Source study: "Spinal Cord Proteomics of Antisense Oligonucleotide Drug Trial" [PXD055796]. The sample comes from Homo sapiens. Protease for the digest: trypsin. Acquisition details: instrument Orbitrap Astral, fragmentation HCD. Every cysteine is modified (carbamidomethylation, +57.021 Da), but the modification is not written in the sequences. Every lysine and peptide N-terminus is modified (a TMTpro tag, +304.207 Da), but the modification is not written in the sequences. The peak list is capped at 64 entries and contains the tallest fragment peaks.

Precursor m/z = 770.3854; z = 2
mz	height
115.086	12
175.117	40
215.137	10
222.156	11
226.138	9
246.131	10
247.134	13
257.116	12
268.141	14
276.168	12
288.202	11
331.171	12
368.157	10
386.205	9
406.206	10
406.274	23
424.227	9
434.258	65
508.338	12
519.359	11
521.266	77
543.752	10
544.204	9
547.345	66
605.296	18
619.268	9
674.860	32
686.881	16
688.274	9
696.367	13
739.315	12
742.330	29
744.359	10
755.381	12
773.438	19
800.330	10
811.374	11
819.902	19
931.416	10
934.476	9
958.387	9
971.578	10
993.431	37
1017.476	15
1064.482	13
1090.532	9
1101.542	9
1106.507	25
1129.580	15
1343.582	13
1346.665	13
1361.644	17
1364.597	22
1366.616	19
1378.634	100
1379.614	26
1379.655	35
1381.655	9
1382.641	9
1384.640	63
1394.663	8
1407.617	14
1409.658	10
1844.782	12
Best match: ELPEMDATSSR (0.99)
Precursor mass error: -0.6 ppm | Explained intensity: 30% | Backbone bonds with an ion: 6 of 10 | Protein match: C-Jun-amino-terminal kinase-interacting protein 3 (MAPK8IP3, Q9UPT6) | Location: 762-772 | Neutral mass: 1538.756 Da | Stretches of unproven order: P3-E4, M5-D6, T8-S10
Peak annotations: 175.117: y1 | 331.171: y3-H2O | 434.258: b1 | 521.266: y5 | 544.204: internal PEMDA | 547.345: b2 | 619.268: y6-NH3 | 773.438: b4 | 993.431: y9 | 1090.532: b7 | 1106.507: y10